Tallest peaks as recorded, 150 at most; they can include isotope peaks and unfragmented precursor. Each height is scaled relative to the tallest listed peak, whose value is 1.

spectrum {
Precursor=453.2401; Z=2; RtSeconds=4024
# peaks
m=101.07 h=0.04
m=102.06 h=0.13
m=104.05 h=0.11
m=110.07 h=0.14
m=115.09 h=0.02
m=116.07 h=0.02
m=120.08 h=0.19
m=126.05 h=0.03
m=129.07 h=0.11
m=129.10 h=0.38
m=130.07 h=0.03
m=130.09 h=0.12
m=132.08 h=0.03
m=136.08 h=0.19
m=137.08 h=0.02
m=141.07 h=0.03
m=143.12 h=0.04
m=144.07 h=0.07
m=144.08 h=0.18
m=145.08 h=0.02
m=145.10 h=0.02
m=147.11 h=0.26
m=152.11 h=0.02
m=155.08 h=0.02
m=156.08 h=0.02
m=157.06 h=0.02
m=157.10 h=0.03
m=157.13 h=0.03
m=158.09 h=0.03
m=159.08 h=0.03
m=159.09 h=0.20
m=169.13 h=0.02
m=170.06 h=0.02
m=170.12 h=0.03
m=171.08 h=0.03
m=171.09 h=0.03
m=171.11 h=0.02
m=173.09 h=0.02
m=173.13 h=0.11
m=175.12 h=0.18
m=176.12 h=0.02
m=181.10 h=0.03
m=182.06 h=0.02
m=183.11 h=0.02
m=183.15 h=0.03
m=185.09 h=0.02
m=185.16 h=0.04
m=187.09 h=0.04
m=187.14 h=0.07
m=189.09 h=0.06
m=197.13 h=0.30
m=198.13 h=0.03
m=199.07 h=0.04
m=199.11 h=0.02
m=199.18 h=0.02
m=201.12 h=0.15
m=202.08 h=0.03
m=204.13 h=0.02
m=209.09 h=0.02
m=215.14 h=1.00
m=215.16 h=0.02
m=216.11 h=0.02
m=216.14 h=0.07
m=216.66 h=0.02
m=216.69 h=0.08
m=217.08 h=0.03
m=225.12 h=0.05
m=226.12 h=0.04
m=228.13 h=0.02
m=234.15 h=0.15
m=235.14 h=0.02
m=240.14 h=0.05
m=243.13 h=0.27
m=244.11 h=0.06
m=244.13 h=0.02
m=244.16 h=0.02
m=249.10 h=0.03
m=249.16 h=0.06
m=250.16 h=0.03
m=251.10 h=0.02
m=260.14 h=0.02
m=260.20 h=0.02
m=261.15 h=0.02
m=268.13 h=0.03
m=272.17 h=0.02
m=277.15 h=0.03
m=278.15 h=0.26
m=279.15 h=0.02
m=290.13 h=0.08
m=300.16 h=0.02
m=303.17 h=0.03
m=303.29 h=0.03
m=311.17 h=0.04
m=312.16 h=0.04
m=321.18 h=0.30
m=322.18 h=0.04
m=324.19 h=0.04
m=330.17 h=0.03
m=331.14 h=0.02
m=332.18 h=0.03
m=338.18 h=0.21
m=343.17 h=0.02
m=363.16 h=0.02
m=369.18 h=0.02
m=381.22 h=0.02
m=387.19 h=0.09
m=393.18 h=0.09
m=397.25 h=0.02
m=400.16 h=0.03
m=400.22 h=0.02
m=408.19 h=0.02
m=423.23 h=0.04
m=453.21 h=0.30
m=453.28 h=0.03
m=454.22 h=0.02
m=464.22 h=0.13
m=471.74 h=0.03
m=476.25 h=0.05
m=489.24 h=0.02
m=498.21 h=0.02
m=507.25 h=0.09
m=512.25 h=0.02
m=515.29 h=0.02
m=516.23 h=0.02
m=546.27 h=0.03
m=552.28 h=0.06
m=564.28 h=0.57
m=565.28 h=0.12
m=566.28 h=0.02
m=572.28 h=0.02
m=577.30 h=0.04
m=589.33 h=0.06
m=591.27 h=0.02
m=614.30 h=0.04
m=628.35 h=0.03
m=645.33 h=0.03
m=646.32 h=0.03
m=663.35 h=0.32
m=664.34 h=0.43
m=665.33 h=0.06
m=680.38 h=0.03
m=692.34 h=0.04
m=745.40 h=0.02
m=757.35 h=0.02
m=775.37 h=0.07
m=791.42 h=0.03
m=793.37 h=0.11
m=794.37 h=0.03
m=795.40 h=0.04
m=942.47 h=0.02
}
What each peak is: a2 = 215.14, y5 = 564.28, y1-H2O = 129.10, y6 = 663.35, y3 = 321.18, b2 = 243.13, y1 = 147.11, Imm-W = 159.09, y2 = 234.15, a1 = 102.06, y1-NH3 = 130.09, y5 iso1 = 565.28, y4 = 507.25, b2-H2O = 225.12, y3 iso1 = 322.18, b3-H2O = 324.19, y6-NH3 = 646.32, y5-H2O = 546.27, y3-H2O = 303.17, y6^2 = 332.18, y6-H2O = 645.33, internal VGW = 343.17, internal GWS = 331.14, y4-H2O = 489.24, b4-H2O = 381.22
Proposed peptide: EIVGWSSK
Match confidence: confident, 99%
Modified residues: none; Monoisotopic mass: 904.4654 Da; Matched intensity: 39%; Backbone bonds with an ion: 6 of 7; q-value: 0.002; Protein: Glutamate decarboxylase 1 (GAD1, Q99259); Location: 235-242; Taxon: Homo sapiens
Probable co-eluting peptide: DTSNFDKEFTR (3+, m/z 453.88): y1 = 175.12, b2 = 217.08, y3 = 423.23, y4 = 552.28, y6 = 795.40, y7 = 942.47

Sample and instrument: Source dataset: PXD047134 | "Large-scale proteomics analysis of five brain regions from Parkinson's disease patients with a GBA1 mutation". Derived from Homo sapiens. Proteolysis was carried out with trypsin. Instrument: Q Exactive HF; fragmentation: HCD.